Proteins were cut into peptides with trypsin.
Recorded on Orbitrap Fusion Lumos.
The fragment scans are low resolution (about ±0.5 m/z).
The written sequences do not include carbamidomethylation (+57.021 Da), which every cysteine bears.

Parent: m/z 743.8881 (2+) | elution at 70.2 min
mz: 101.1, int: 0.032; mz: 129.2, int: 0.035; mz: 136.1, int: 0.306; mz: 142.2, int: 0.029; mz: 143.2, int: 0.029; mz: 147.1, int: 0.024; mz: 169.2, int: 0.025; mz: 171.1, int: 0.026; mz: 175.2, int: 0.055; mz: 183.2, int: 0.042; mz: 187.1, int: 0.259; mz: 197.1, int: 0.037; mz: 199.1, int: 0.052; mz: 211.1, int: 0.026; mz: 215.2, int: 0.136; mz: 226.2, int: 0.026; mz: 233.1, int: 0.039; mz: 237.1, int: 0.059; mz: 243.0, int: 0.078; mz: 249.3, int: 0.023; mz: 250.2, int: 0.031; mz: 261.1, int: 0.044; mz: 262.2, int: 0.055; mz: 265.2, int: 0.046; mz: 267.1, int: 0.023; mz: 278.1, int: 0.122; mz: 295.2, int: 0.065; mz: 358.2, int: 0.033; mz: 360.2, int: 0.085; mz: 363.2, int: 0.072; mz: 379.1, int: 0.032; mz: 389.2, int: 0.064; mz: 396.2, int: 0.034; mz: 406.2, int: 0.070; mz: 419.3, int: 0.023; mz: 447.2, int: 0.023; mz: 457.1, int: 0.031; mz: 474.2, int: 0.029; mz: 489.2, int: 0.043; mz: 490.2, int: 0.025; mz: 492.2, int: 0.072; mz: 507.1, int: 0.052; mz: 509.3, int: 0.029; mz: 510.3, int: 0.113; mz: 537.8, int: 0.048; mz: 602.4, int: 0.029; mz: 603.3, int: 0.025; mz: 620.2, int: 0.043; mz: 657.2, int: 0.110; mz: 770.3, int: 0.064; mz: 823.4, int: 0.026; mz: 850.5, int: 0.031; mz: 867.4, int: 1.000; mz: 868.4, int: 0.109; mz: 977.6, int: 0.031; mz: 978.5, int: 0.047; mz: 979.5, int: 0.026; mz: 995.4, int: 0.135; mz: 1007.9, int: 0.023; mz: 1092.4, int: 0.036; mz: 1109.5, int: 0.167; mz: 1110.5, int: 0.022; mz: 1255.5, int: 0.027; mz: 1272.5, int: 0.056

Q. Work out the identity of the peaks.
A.
* 867.4 = y7
* 136.1 = Y immonium
* 187.1 = a2
* 1109.5 = y9
* 215.2 = b2
* 995.4 = y8
* 510.3 = y4
* 657.2 = y5
* 868.4 = y7 isotope
* 360.2 = b3-H2O
* 363.2 = y3
* 770.3 = y6
* 1272.5 = y10
* 175.2 = y1
* 262.2 = y2
* 978.5 = y8-NH3
* 620.2 = b5
* 197.1 = b2-H2O
* 1092.4 = y9-NH3
* 850.5 = y7-NH3
* 474.2 = b4-H2O
* 1255.5 = y10-NH3
* 979.5 = y8-NH3 isotope
* 1110.5 = y9 isotope

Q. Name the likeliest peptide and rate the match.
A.
* LTYNQPLFFTSR | 99%

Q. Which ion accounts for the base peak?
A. m/z 867.4 is assigned as y7, that is, the last 7 residues (PLFFTSR), charge 1+.

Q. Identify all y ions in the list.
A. y1, y2, y3, y4, y5, y6, y7, y8, y9 and y10.